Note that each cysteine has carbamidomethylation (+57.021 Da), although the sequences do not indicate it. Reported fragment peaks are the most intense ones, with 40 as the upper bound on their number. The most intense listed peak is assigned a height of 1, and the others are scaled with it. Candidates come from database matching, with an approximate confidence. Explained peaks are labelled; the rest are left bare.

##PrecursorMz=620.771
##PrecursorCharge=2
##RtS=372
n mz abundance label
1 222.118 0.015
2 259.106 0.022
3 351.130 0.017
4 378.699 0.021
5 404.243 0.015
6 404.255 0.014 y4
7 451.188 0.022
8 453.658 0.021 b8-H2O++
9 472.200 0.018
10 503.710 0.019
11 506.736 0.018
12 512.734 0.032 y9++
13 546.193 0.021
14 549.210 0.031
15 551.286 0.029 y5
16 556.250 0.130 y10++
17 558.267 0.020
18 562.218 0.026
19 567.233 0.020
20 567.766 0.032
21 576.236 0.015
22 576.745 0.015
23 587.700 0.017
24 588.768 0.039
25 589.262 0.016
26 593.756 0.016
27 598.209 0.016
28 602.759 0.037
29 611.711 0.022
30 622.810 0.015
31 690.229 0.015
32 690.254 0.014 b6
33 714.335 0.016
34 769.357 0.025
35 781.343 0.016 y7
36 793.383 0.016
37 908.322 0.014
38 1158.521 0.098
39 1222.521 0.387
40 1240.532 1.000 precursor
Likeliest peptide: ESKDDDM[Oxidation]SLGK
Reliability: 0.90
Mods: oxidation on M7 | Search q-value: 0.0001 | Protein: V-type proton ATPase subunit c'' (VMA16, P23968) | Species: Saccharomyces cerevisiae | Stretches of unproven order: K3-D4, S8-K11

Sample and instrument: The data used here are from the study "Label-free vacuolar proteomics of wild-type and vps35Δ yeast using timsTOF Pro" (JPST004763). Sample organism: Saccharomyces cerevisiae. Sample conditions: strain: BY4741; material: isolated vacuoles; genotype: vps35 deletion; time: stationary phase. Digestion enzyme: trypsin. Instrument: timsTOF Pro.